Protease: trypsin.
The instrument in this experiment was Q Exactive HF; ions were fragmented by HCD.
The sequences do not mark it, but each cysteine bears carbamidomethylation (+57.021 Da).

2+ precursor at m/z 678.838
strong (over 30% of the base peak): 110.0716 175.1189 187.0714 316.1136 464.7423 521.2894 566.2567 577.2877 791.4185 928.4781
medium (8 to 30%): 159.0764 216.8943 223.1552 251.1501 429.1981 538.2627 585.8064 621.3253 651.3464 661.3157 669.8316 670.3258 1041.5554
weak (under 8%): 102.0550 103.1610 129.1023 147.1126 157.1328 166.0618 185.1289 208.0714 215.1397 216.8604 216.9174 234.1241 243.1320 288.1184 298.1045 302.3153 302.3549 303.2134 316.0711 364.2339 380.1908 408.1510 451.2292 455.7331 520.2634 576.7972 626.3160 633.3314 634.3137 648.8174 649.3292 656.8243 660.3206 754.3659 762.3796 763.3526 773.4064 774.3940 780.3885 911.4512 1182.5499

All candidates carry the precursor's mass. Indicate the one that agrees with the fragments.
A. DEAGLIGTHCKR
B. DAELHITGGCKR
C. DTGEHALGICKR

The peptide is DAELHITGGCKR (B).

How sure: 99%
Labelled peaks: 791.4185 (y(7)+), 464.7423 (y(8)++), 316.1136 (b(3)+), 928.4781 (y(8)+), 566.2567 (b(5)+), 110.0716 (immonium H), 175.1189 (y(1)+), 577.2877 (y(5)+), 187.0714 (b(2)+), 521.2894 (y(9)++), 538.2627 (a(5)+), 621.3253 (y(11)++), 251.1501 (internal LH), 670.3258 (parent-NH3++), 669.8316 (parent-H2O++), 223.1552 (internal LH-CO), 159.0764 (a(2)+), 585.8064 (y(10)++), 429.1981 (b(4)+), 1041.5554 (y(9)+), 520.2634 (y(4)+), 780.3885 (b(7)+), 364.2339 (internal LHI), 102.0550 (immonium E), 455.7331 (y(8)-H2O++), 1182.5499 (b(11)+), 288.1184 (a(3)+), 380.1908 (internal ELH), 451.2292 (internal AELH), 576.7972 (y(10)-H2O++), 303.2134 (y(2)+), 911.4512 (y(8)-NH3+), 215.1397 (internal IT), 298.1045 (b(3)-H2O+), 774.3940 (y(7)-NH3+), 773.4064 (y(7)-H2O+), 660.3206 (y(6)-H2O+), 762.3796 (b(7)-H2O+), 243.1320 (internal EL)